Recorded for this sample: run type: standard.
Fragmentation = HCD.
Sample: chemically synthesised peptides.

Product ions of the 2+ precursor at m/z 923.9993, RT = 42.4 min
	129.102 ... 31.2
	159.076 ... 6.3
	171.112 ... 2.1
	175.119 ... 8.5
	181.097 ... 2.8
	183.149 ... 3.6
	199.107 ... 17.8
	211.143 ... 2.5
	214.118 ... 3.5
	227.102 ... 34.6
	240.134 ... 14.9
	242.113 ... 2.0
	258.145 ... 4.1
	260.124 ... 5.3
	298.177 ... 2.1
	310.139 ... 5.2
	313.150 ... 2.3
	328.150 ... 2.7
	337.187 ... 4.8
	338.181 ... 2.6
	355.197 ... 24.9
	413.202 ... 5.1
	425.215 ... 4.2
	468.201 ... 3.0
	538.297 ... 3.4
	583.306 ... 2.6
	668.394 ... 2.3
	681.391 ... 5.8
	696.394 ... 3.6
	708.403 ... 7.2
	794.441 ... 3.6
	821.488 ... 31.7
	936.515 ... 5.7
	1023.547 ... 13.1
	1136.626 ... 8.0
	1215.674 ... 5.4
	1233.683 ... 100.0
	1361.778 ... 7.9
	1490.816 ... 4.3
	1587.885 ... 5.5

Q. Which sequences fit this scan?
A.
  TGTPEKPLSDLGLLSYR	99%

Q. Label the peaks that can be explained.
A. 159.08 is b2; 171.11 is LG internal; 175.12 is y1; 181.10 is TP-H2O internal; 183.15 is PL-CO internal; 199.11 is TP internal; 211.14 is PL internal; 227.10 is PE internal; 240.13 is EK-H2O internal; 242.11 is b3-H2O; 258.15 is EK internal; 260.12 is b3; 298.18 is PLS internal; 310.14 is TPE-H2O internal; 328.15 is TPE internal; 337.19 is PEK-H2O internal; 338.18 is y2; 355.20 is PEK internal; 413.20 is PLSD internal; 425.22 is y3; 538.30 is y4; 583.31 is PLSDLG internal; 681.39 is y12²⁺; 708.40 is y6; 794.44 is y14²⁺; 821.49 is y7; 936.52 is y8; 1023.55 is y9; 1136.63 is y10; 1215.67 is y11-H2O; 1233.68 is y11; 1361.78 is y12; 1490.82 is y13; 1587.89 is y14